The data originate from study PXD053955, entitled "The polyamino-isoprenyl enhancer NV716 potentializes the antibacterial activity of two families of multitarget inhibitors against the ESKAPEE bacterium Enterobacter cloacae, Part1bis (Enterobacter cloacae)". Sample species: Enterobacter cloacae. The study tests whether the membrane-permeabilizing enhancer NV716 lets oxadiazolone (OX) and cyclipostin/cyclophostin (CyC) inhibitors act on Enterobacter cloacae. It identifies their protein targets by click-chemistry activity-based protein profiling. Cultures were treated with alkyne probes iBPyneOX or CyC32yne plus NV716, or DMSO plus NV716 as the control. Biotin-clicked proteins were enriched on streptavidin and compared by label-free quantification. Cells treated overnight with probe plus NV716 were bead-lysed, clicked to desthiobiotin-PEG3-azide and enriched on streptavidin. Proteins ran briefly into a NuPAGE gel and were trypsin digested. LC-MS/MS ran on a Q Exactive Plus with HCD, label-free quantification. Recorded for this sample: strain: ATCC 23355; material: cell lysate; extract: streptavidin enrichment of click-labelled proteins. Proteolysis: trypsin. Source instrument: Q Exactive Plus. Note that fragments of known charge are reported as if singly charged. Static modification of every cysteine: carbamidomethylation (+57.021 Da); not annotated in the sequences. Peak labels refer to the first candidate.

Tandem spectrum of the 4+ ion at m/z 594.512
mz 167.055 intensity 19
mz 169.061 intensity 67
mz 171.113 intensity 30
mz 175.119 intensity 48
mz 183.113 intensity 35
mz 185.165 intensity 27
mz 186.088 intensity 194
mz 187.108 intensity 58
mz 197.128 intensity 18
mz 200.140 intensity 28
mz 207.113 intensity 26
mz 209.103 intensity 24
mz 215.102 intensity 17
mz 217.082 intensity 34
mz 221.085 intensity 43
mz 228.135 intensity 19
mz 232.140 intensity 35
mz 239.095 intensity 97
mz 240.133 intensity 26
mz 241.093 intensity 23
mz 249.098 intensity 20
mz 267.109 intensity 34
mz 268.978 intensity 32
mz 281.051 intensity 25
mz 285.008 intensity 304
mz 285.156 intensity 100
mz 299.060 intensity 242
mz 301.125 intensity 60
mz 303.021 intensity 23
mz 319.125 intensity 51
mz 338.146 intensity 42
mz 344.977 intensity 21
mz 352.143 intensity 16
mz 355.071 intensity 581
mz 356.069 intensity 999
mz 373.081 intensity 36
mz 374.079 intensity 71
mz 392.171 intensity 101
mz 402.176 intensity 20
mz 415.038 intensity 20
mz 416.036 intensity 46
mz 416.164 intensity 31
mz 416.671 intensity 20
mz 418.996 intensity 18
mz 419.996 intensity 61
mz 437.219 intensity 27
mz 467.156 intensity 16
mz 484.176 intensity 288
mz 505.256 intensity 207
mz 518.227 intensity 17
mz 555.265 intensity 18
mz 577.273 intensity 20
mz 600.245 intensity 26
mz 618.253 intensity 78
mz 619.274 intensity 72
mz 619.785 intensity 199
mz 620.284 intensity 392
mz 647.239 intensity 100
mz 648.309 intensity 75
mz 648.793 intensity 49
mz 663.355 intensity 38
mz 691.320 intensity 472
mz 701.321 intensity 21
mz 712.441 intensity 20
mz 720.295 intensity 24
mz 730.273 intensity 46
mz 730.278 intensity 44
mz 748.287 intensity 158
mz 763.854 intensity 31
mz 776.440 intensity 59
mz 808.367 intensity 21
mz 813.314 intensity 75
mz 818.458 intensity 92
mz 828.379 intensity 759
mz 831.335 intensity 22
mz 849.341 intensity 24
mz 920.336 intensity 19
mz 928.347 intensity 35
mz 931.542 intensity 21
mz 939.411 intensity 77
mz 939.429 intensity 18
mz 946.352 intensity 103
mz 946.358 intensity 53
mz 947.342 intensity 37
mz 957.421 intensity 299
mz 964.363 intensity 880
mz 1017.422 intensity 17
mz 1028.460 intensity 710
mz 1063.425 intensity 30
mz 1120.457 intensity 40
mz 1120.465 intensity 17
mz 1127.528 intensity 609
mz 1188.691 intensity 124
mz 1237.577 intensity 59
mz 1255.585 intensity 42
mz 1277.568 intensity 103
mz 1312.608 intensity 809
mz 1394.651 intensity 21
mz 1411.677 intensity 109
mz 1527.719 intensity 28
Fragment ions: y1 +R (175.119); y2 +G (232.140); y3 +C (392.171); y4 +I (505.256); y5 +D (620.284); y6 +A (691.320); y7 +H (828.379); y8 +E (957.421); y9 +A (1028.460); y10 +V (1127.528); y11 +Q (1255.585); y12 +G (1312.608); y13 +V (1411.677); y14++ +D (763.854); b3 +CWH (484.176); b4 +Y (647.239); b5 +T (748.287); b6 +T (849.341); b7 +D (964.363); b8 +V (1063.425); b9 +G (1120.457); y8-H2O (939.411); y10-H2O++ (555.265); y11-H2O (1237.577); y11-NH3++ (619.785); y13-NH3 (1394.651); b5-H2O (730.278); b6-H2O++ (416.164); b7-H2O (946.352); a2 (319.125); a5 (720.295); internal VA (171.113); internal GQ (186.088); internal DV-CO (187.108); internal QV-CO (200.140); internal HA (209.103); internal DV (215.102); internal TD (217.082); internal QV (228.135); internal EH-H2O (249.098); internal EH (267.109); internal VGQ (285.156); internal AEH (338.146); internal HYT (402.176)
ID: CWHYTTDVGQVAEHADICGR (prob. 0.99)
PTMs: only the fixed ones | Molecular formula: C100H147N31O33S2 | Monoisotopic mass: 2374.0219 Da | Explained intensity: 64% | Cleavages seen: 17 of 19 | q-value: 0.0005 | Taxon: Enterobacter cloacae | Observed mass: 2374.019 Da | Residues whose order the peaks leave open: C1-H3